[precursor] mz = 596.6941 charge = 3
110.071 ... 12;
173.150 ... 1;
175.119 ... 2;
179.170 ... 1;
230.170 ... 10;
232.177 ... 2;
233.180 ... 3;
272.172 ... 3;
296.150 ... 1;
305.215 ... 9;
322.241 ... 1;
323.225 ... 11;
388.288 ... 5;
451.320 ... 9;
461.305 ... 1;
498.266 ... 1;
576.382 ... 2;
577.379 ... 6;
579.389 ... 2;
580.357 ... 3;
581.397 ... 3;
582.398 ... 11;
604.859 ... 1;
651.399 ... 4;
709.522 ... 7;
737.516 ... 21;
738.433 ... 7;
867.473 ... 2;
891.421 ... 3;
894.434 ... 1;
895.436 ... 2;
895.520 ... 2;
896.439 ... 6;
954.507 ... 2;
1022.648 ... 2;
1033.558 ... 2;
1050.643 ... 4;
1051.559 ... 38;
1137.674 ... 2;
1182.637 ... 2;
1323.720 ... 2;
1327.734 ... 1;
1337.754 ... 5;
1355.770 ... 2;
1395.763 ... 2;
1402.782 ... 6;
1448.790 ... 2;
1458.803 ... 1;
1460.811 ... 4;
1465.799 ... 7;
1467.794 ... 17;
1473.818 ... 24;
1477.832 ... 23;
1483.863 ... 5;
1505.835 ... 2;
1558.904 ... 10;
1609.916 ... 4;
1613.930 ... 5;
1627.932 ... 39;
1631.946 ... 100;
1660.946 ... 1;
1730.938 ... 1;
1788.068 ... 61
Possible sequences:
  (+304.21)-K(+304.21)PSESAEK(+304.21) (0.99)
Chemical formula: C60[13C]21H137N13[15N]6O24 | Calculated mass: 1787.0610 Da | Precursor error: -0.3 ppm | Intensity explained: 33% | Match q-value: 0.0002 | From protein: A-kinase anchor protein 5 (Akap5, P24587) | Residues: 88-95 | Protein's organism: Rattus norvegicus | Order not fixed by the main ion series: none
Peak assignments:
305.215: tag ion
451.320: y1
461.305: b3++
580.357: y2
604.859: b6++
651.399: y3
709.522: a1
737.516: b1
738.433: y4
867.473: y5
954.507: y6
1022.648: a4
1050.643: b4
1051.559: y7
1137.674: b5
1337.754: b7
1788.068: precursor

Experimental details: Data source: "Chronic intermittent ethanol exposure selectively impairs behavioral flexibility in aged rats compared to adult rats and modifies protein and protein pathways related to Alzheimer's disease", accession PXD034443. Origin (species): Rattus norvegicus. Sample details: material: hippocampus; time: young adult (8 weeks old at start); tmt mix: ethanol gavage and water gavage rats; fraction: 6. Digestion of the proteins employed trypsin. Mass spectrometer: Q Exactive HF.